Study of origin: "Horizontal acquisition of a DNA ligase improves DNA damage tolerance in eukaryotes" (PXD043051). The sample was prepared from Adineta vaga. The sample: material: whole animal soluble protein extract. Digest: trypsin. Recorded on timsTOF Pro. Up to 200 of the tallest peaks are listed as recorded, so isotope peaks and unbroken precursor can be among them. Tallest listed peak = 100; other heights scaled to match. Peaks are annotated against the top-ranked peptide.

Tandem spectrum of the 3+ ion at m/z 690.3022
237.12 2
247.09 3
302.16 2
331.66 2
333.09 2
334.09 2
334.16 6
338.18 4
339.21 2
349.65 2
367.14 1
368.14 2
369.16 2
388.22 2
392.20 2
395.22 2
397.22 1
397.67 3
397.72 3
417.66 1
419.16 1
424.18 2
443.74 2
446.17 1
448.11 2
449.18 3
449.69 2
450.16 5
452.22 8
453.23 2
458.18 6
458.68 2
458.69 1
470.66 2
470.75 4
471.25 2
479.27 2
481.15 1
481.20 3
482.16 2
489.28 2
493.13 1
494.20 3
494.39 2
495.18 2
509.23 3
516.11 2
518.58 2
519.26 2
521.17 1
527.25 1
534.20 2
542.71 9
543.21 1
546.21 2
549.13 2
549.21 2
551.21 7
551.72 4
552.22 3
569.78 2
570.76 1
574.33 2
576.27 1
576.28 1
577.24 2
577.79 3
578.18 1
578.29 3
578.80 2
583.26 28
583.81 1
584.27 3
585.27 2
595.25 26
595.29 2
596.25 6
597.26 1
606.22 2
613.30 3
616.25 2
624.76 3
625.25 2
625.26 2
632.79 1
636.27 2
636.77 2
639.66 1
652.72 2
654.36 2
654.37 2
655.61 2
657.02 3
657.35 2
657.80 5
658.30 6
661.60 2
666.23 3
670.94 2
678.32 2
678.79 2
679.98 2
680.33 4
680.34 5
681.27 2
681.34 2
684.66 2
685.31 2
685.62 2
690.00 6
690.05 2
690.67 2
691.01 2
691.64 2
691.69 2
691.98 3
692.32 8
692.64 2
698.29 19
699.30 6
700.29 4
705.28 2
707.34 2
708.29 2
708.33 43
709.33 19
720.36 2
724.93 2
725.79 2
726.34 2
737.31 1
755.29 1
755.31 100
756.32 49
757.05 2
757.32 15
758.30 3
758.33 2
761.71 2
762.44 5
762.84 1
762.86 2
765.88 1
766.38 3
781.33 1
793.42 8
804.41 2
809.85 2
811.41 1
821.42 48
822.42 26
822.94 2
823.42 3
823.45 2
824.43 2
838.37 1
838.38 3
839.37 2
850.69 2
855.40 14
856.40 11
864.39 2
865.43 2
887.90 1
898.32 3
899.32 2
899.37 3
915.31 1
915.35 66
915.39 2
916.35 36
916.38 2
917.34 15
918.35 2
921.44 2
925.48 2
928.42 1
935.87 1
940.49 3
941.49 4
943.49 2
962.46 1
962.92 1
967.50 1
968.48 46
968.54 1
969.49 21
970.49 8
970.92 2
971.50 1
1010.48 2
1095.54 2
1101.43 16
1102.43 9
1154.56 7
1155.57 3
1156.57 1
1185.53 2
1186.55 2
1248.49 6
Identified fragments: 338.18 y2 +YR | 452.22 y3 +N | 583.26 y4 +M | 698.29 y5 +D | 349.65 y5 2+ | 755.31 y6 +G | 915.35 y7 +C(+57.02) | 458.18 y7 2+ | 1101.43 y8 +W | 551.21 y8 2+ | 1248.49 y9 +F | 624.76 y9 2+ | 595.25 b5 | 708.33 b6 +I | 821.42 b7 +I | 968.48 b8 +F | 1154.56 b9 +W | 577.79 b9 2+ | 657.80 b10 2+ +C(+57.02) | 681.27 y5-NH3 | 737.31 y6-H2O | 369.16 y6-H2O 2+ | 898.32 y7-NH3 | 542.71 y8-NH3 2+ | 577.24 b5-H2O | 793.42 a7 | 940.49 a8 | 333.09 int(C(+57.02)GD) | 334.16 int(FW) | 481.20 int(DHDI) | 482.16 int(NDHD) | 453.23 y3 isotope | 458.68 y7 2+ isotope | 543.21 y8-NH3 2+ isotope | 551.72 y8 2+ isotope | 552.22 y8 2+ 2nd isotope | 578.29 b9 2+ isotope | 584.27 y4 isotope | 585.27 y4 2nd isotope | 596.25 b5 isotope | 597.26 b5 2nd isotope | 625.26 y9 2+ isotope | 658.30 b10 2+ isotope | 699.30 y5 isotope | 709.33 b6 isotope | 756.32 y6 isotope | 757.32 y6 2nd isotope | 822.42 b7 isotope | 823.42 b7 2nd isotope | 824.43 b7 3rd isotope | 899.32 y7-NH3 isotope | 916.35 y7 isotope | 969.49 b8 isotope | 970.49 b8 2nd isotope | 971.50 b8 3rd isotope | 1102.43 y8 isotope | 1155.57 b9 isotope | 1156.57 b9 2nd isotope
Hits:
1. INDHDIIFWC(+57.02)GDMNYR (99%)
Modifications: carbamidomethylation on C10 | Elemental formula: C91H129N25O27S2 | Theoretical neutral mass: 2067.8931 Da | Matched intensity: 69% | Bond coverage: 10 of 15 | Order not shown by the fragments: I1-D5, Y15-R16